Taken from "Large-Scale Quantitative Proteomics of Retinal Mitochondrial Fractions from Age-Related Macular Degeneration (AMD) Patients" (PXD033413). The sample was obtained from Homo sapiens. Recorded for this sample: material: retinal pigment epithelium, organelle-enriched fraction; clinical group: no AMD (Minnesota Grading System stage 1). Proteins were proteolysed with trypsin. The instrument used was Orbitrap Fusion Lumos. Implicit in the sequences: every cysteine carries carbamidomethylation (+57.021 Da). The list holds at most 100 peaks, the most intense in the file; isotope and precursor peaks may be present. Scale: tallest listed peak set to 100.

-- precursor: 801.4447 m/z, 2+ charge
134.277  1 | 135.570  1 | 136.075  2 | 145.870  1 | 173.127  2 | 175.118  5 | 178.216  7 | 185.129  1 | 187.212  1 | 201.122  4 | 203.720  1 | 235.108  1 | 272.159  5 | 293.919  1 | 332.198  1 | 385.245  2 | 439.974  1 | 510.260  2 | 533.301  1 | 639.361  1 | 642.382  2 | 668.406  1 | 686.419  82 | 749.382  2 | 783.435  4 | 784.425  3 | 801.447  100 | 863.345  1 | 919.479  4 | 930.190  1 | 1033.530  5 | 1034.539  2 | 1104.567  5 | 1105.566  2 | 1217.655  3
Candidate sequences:
1) SLALLANGLTDLSSAR (confidence 0.99)
Formula: C68H120N20O24; Monoisotopic mass: 1600.8784 Da; Mass error: -2.2 ppm; Explained intensity: 55%; Bond coverage: 9 of 15; Protein: Monocarboxylate transporter 3 (SLC16A8, O95907); Protein's organism: Homo sapiens; Measured neutral mass: 1600.875 Da; Cleavage: one end was not made by the enzyme; Residues whose order the peaks leave open: S1-L2, G8-L9, T10-D11, L12-A15
Explained peaks: 801.447 (parent++), 272.159 (b3), 1104.567 (y11), 175.118 (y1), 1033.530 (y10), 919.479 (y9), 201.122 (b2), 1217.655 (y12), 1105.566 (y11 iso1), 749.382 (y7), 1034.539 (y10 iso1), 173.127 (a2), 385.245 (b4), 533.301 (y5)